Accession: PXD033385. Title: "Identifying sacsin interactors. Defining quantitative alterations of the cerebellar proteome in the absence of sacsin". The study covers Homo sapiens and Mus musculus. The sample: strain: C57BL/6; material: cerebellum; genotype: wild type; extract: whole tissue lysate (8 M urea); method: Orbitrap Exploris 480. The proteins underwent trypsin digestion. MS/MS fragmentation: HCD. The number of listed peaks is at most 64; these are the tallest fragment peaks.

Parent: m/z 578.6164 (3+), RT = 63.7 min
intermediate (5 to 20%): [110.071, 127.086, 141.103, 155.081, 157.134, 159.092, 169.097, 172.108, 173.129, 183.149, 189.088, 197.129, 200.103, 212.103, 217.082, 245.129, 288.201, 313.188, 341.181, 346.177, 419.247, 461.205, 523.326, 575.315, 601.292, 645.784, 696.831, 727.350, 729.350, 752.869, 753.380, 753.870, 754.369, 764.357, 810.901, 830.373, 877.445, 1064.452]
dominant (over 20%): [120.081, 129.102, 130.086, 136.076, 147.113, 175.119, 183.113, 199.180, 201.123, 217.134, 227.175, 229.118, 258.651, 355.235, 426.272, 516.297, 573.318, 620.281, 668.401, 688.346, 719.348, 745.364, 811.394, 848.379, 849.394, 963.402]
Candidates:
1. LLQAPFTDCGDGPMLR | almost certain, 99%
Mods: none | Formula: C75H120N20O23S2 | Theoretical neutral mass: 1732.8277 Da | Precursor mass error: -0.2 ppm | Matched intensity: 56% | Cleavages seen: 14 of 15 | Residues whose order the peaks leave open: none
Fragment annotation: 573.318: y5; 120.081: F immonium; 848.379: y8; 199.180: a2; 745.364: y7; 175.119: y1; 963.402: y9; 516.297: y4; 688.346: y6; 355.235: b3; 258.651: y4²⁺; 426.272: b4; 227.175: b2; 217.134: PF-CO internal; 217.082: TD internal; 645.784: y12-H2O²⁺; 419.247: y3; 461.205: PFTD internal; 346.177: PFT internal; 245.129: PF internal; 313.188: LQA internal; 288.201: y2; 1064.452: y10; 523.326: b5; 127.086: GP-CO internal; 727.350: y7-H2O; 200.103: QA internal; 155.081: GP internal; 141.103: AP-CO internal; 189.088: TD-CO internal; 169.097: AP internal; 172.108: QA-CO internal; 830.373: y8-H2O